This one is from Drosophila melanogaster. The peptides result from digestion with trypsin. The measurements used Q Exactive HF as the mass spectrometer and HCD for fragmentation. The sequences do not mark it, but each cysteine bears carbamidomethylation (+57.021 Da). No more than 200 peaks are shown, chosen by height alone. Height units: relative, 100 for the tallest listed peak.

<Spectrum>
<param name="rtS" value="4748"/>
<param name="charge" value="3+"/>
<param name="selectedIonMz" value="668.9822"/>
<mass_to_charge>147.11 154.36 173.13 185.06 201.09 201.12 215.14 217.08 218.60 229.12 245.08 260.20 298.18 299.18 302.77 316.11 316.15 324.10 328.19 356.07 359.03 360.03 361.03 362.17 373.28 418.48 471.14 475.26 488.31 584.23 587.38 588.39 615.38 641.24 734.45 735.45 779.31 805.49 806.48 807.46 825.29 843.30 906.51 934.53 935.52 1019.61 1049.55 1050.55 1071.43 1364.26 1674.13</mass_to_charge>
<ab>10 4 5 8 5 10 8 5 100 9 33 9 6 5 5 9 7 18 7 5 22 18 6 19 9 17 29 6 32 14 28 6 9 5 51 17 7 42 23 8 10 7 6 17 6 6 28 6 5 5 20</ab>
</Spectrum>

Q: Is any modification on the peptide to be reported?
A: Yes. Present: oxidation on M3.

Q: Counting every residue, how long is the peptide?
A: Its length is 17 residues.

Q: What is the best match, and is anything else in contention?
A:
1. YCM(ox)IGDSLDEAFVDLIK (very high, 99%)

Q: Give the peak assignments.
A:
147.11  y1
173.13  internal-SL-CO
201.12  internal-SL
217.08  internal-DE-CO
229.12  internal-LD
245.08  internal-DE
260.20  y2
316.11  internal-DEA
316.15  internal-DSL
324.10  b2
328.19  internal-VDL
362.17  internal-FVD
373.28  y3
471.14  b3
475.26  internal-FVDL
488.31  y4
584.23  b4
587.38  y5
641.24  b5
734.45  y6
735.45  y6 M+1
805.49  y7
825.29  b7-H2O
843.30  b7
934.53  y8
1049.55  y9
1050.55  y9 M+1
1071.43  b9

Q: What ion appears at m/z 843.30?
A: m/z 843.30 = b7; the first 7 residues (YCMIGDS), charge 1+.